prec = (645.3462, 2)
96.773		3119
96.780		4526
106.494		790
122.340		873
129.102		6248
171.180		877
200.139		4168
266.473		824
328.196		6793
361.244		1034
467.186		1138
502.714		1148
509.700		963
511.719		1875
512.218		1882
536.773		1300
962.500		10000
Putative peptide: AKQPGLDFQSAK
Estimated probability: 90%
Modifications: none; Calculated mass: 1288.6776 Da; Precursor error: +0.2 ppm; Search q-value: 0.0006; From protein: Protein translocase subunit SecY (secY, P0AGA4); Organism: Escherichia coli; Order not shown by the fragments: A1-K2, P4-S10, A11-K12
Annotation:
- 962.500: y9
- 200.139: b2
- 328.196: b3
- 536.773: b10++
- 129.102: y1-H2O

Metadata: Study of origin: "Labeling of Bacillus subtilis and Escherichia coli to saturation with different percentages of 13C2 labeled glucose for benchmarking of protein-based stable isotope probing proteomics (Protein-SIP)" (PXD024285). Species listed for the study: Escherichia coli and Bacillus subtilis subsp. subtilis 6051-HGW. Sample details: strain: K12; material: cells; medium: M9 minimal medium with glucose; treatment: glucose-2-13C labeling; dose: 0% 13C2 glucose (natural abundance). Proteolytic enzyme: trypsin. Run on Q Exactive Plus, fragmented with HCD.